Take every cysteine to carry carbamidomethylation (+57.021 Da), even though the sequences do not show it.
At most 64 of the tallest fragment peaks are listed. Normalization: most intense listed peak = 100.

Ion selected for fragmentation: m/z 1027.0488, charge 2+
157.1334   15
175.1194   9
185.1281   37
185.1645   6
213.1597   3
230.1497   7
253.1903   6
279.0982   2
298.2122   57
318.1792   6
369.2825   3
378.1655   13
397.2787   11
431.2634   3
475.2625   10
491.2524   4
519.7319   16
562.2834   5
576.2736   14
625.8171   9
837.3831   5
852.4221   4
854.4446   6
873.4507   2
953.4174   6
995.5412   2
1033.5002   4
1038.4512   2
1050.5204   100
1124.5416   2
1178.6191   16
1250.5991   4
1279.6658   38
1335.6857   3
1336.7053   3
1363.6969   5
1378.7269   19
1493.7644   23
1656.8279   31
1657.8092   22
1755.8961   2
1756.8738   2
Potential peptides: {"ALLVYDVTKPTTFENVSR": 0.99}
PTMs: none
Calculated monoisotopic mass: 2052.0892 Da
Error: -3.0 ppm
Share of listed intensity explained: 77%
Bonds covered: 11 of 17
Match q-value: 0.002
Precursor neutral mass: 2052.083 Da
Termini: one end was not made by the enzyme
Peak labels:
  175.1194 y1
  475.2625 y4
  852.4221 y7
  1050.5204 y9
  1178.6191 y10
  1279.6658 y11
  1378.7269 y12
  1493.7644 y13
  1656.8279 y14
  1755.8961 y15
  185.1281 b2
  298.2122 b3
  397.2787 b4
  1033.5002 y9-17
  157.1334 a2
  185.1645 LV-28 internal
  213.1597 LV internal
  230.1497 TK internal
  279.0982 YD internal
  378.1655 VYD internal
  491.2524 LVYD internal

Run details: Sampled organism(s): Arabidopsis thaliana. Sample details: strain: Col-0; material: roots; treatment: naphthyl acetic acid; dose: 5 µM; time: 3 days after treatment (17 days growth); medium: 0.3x Murashige and Skoog, 1% sucrose, liquid; extract: anti-GFP co-immunoprecipitation of crosslinked microsomes. The enzyme used for digestion was trypsin. These spectra were measured on Q Exactive.